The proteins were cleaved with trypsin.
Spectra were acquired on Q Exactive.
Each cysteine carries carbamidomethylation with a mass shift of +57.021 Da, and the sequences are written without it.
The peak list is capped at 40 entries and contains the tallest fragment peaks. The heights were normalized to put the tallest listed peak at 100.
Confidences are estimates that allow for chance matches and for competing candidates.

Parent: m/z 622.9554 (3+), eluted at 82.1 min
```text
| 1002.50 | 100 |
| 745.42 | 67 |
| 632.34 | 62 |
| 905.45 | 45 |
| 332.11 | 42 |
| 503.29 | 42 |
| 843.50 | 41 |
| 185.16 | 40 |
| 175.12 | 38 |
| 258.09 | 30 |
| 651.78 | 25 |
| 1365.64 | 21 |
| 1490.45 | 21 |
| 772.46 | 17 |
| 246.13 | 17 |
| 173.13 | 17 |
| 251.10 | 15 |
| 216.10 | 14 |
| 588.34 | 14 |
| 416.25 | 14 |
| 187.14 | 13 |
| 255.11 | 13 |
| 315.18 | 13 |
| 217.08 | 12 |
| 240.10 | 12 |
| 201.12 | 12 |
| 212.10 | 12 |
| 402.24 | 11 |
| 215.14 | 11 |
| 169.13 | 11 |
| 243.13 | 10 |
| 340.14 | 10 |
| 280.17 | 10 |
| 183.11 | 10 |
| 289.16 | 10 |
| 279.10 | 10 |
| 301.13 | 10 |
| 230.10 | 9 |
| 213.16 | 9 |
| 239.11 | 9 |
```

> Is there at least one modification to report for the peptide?
No reportable modification.

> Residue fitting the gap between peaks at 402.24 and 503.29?
The gap equals 101.05 and corresponds to threonine (T), which has a residue mass of 101.05.

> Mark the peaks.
{"1002.50": "y8", "745.42": "y6", "632.34": "y5", "905.45": "y7", "332.11": "b3", "503.29": "y4", "175.12": "y1", "258.09": "internal-PC", "251.10": "internal-DY-28", "187.14": "internal-TI-28", "217.08": "b2", "402.24": "y3", "215.14": "internal-TI", "243.13": "internal-LE", "289.16": "y2", "279.10": "internal-DY", "230.10": "internal-PC-28"}

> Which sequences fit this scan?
{"TDDYLEQPCLETINR": "98%"}

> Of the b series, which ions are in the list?
b2 and b3.

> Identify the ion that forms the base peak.
For m/z 1002.50, the assignment is y8: the last 8 residues (PCLETINR), charge 1+.

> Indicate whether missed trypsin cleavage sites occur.
No missed sites.

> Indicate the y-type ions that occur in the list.
y1, y2, y3, y4, y5, y6, y7 and y8.